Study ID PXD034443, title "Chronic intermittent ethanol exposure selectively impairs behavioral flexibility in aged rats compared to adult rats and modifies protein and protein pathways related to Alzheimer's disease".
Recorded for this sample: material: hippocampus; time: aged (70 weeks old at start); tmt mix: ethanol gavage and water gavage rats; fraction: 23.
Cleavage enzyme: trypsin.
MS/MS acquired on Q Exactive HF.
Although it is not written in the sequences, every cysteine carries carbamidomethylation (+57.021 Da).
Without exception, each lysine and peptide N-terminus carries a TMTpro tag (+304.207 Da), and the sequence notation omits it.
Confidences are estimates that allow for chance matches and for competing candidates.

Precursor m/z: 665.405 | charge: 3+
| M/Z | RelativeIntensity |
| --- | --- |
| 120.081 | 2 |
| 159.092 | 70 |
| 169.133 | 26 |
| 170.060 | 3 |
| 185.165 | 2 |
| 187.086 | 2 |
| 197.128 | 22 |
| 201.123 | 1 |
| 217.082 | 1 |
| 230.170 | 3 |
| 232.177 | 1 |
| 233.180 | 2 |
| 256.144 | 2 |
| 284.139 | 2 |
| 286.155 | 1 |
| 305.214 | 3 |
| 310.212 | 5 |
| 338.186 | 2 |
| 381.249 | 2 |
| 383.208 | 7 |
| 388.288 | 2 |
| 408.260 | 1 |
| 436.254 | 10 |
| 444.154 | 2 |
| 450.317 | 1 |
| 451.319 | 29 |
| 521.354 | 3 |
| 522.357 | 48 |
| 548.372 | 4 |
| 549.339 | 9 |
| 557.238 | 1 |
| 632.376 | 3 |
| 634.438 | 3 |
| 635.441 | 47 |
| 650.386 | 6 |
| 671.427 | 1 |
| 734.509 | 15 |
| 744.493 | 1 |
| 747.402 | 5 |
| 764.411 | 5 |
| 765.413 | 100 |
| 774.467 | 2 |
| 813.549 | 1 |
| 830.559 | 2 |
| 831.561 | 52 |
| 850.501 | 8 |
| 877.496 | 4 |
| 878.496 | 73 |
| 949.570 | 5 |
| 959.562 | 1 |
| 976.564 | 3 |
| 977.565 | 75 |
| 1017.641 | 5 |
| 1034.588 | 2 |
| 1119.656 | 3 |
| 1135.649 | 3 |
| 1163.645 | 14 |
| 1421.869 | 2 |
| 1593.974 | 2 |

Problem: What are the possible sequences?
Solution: MLTDIVWPVIAK
P(correct): 0.99

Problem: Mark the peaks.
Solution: 159.09 W immonium; 169.13 int. PV-CO; 197.13 int. PV; 217.08 int. TD; 256.14 int. WP-CO; 284.14 int. WP; 286.16 int. VW; 305.21 tag ion; 310.21 int. PVI; 381.25 int. PVIA; 383.21 int. VWP; 408.26 a(1); 436.25 b(1); 451.32 y(1); 522.36 y(2); 549.34 b(2); 632.38 b(3)-H2O; 635.44 y(3); 650.39 b(3); 734.51 y(4); 747.40 b(4)-H2O; 765.41 b(4); 831.56 y(5); 850.50 a(5); 878.50 b(5); 949.57 a(6); 959.56 b(6)-H2O; 977.57 b(6); 1017.64 y(6); 1135.65 a(7); 1163.65 b(7)